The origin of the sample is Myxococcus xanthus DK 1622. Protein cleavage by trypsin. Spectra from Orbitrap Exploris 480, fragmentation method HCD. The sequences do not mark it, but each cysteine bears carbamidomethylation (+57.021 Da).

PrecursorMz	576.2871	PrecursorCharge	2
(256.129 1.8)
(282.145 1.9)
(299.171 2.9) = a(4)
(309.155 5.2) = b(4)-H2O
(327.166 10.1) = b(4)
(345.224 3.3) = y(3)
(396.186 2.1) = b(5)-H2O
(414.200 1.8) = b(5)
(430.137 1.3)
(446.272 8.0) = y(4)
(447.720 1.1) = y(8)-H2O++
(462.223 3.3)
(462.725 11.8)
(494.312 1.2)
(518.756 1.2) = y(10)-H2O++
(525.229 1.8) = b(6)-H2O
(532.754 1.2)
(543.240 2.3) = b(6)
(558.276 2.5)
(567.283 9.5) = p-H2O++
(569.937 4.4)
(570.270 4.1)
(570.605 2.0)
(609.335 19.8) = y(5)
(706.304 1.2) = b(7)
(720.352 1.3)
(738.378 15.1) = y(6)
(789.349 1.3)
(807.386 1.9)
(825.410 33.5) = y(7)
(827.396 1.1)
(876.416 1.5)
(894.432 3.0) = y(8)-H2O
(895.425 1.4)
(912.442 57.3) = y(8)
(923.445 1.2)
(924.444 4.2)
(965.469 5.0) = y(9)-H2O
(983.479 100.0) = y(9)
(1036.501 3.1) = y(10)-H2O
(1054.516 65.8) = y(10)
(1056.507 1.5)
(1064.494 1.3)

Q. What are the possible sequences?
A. PAASSEYTVAR
Confidence: near certain, 99%

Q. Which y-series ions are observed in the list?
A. y3, y4, y5, y6, y7, y8, y9 and y10.